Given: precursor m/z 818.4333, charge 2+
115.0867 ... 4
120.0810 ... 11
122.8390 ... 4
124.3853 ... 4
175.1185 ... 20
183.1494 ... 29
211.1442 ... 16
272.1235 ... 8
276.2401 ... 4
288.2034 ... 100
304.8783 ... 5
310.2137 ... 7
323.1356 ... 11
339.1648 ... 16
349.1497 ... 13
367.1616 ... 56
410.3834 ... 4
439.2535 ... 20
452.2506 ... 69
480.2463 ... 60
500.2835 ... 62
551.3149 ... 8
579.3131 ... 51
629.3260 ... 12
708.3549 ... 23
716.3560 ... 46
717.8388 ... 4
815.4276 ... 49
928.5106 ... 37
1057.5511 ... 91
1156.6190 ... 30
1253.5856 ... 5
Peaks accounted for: 175.12 (y1); 288.20 (y2); 500.28 (y4); 629.33 (y5); 716.36 (y6); 815.43 (y7); 928.51 (y8); 1057.55 (y9); 1156.62 (y10); 367.16 (b4); 480.25 (b5); 579.31 (b6); 708.35 (b7); 349.15 (b4-H2O); 339.16 (a4); 452.25 (a5); 183.15 (PL-CO internal); 211.14 (PL internal); 310.21 (PLV internal); 439.25 (PLVE internal)
Rank 1: (pyro)-QGTPLVEIVSEPDIR
Assignment confidence: almost certain, 99%
Mods: cyclisation to pyroglutamate on the N-terminus
Chemical formula: C72H118N18O25
Monoisotopic mass: 1634.8516 Da
Precursor mass error: +0.3 ppm
Matched intensity: 92%
From protein: Aspartyl/glutamyl-tRNA(Asn/Gln) amidotransferase subunit B (gatB, O30509)
Protein positions: 145-159
Order not fixed by the main ion series: Q1-P4, P12-D13

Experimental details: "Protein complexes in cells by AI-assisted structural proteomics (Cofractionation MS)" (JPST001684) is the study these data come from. The sample material stems from Bacillus subtilis subsp. subtilis str. 168. Conditions of this sample: strain: 168. Proteins were proteolysed with trypsin. Acquired on Q Exactive.